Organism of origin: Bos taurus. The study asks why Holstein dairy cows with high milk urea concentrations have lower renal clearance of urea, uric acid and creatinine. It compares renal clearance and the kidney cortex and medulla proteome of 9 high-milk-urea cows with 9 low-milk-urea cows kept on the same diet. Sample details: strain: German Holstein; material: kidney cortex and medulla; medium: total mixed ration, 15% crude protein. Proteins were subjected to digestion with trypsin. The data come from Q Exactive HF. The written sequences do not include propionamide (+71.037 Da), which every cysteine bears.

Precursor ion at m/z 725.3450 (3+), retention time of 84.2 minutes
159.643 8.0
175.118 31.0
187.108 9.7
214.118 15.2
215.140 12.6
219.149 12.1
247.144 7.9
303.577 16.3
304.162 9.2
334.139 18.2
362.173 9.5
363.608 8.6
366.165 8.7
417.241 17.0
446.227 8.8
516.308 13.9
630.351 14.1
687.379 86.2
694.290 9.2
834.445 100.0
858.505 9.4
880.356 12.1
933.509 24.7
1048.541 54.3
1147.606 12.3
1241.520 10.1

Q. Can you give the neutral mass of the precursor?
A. Applying (m/z − 1.00728) × 3 yields 2173.013 Da.

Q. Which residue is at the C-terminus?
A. That is arginine (R).

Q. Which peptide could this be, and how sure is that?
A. VNSMDFGEFVDVFGNVIER (confidence 99%)

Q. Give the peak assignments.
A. 834.445 [y(7)], 687.379 [y(6)], 1048.541 [y(9)], 175.118 [y(1)], 933.509 [y(8)], 334.139 [internal FGE], 417.241 [y(3)], 214.118 [b(2)], 630.351 [y(5)], 516.308 [y(4)], 1147.606 [y(10)], 219.149 [internal FV-CO], 880.356 [b(8)], 1241.520 [b(11)], 362.173 [internal FVD], 694.290 [b(6)], 304.162 [y(2)], 247.144 [internal FV]

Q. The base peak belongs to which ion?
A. At m/z 834.445: y(7), corresponding to the last 7 residues (FGNVIER), charge 1+.

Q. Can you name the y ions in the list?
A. y1, y2, y3, y4, y5, y6, y7, y8, y9 and y10.

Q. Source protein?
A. 2-oxo-4-hydroxy-4-carboxy-5-ureidoimidazoline decarboxylase (URAD, A5PJD0), residues 6 to 24.